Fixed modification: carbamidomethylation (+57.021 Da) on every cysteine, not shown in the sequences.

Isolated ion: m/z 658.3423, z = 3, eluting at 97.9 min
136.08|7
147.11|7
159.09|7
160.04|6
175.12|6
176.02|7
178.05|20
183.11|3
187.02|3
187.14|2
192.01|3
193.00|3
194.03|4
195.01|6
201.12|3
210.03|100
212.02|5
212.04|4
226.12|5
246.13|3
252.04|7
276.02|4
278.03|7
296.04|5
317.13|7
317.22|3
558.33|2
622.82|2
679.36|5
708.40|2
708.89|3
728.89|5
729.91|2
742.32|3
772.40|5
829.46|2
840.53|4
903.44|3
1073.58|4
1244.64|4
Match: VGCLSVLCEDPKQAVAVK (confidence 90%)
Precursor mass error: -3.6 ppm
Residues whose order the peaks leave open: V1-C3, C8-D10, P11-V15, A16-V17
Fragment assignments:
136.08|7 = unknown
147.11|7 = y1
159.09|7 = unknown
160.04|6 = unknown
175.12|6 = unknown
176.02|7 = unknown
178.05|20 = unknown
183.11|3 = unknown
187.02|3 = unknown
187.14|2 = unknown
192.01|3 = unknown
193.00|3 = unknown
194.03|4 = unknown
195.01|6 = unknown
201.12|3 = unknown
210.03|100 = unknown
212.02|5 = unknown
212.04|4 = unknown
226.12|5 = unknown
246.13|3 = unknown
252.04|7 = unknown
276.02|4 = unknown
278.03|7 = unknown
296.04|5 = unknown
317.13|7 = b3
317.22|3 = y3
558.33|2 = unknown
622.82|2 = y11²⁺
679.36|5 = y12²⁺
708.40|2 = unknown
708.89|3 = unknown
728.89|5 = y13²⁺
729.91|2 = unknown
742.32|3 = unknown
772.40|5 = y14²⁺
829.46|2 = unknown
840.53|4 = y8
903.44|3 = unknown
1073.58|4 = unknown
1244.64|4 = y11

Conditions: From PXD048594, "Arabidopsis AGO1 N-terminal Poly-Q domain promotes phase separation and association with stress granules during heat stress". The sample was sourced from Arabidopsis thaliana. Sample details: material: seedlings, GFP immunoprecipitate. Digestion enzyme: trypsin. The instrument in this experiment was Q Exactive Plus.